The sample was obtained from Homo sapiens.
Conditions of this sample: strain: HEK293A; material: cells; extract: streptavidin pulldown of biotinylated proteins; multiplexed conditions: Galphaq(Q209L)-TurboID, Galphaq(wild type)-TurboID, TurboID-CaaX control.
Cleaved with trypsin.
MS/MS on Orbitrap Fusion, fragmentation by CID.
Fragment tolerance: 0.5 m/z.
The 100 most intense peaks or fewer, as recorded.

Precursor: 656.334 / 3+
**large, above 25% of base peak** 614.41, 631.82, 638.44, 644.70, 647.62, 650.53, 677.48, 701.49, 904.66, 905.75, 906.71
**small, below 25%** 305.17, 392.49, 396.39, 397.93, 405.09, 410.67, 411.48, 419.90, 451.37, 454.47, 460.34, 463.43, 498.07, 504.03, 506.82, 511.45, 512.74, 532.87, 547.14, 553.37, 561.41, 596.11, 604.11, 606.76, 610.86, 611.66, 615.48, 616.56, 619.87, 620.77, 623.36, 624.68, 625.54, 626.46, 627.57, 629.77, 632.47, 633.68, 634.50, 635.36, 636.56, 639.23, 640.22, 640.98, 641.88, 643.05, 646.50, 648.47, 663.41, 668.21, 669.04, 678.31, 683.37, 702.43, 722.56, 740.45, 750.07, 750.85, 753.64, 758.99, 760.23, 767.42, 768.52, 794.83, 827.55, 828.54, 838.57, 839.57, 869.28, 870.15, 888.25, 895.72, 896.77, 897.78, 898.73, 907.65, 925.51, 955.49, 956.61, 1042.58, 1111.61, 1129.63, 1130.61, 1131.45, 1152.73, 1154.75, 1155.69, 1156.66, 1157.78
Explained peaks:
  451.37 y1 +K(tmtpro)
  614.41 y2 +Y
  701.49 y3 +S
  838.57 y4 +H
  419.90 y4++
  925.51 y5 +S
  740.45 b5
  827.55 b6 +S
  955.49 b7 +Q
  1042.58 b8 +S
  1129.63 b9 +S
  633.68 b10++ +H
  677.48 b11++ +S
  758.99 b12++ +Y
  750.07 b12-H2O++
  650.53 parent-H2O+++
  615.48 y2 M+1
  702.43 y3 M+1
  839.57 y4 M+1
  956.61 b7 M+1
  1130.61 b9 M+1
Ranking: {"(tmtpro)-SSSSSSQSSHSYK(tmtpro)": "99%"}
Elemental formula: C69[13C]14H133N19[15N]4O31; Cleavages seen: 8 of 12; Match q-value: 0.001; Species: Homo sapiens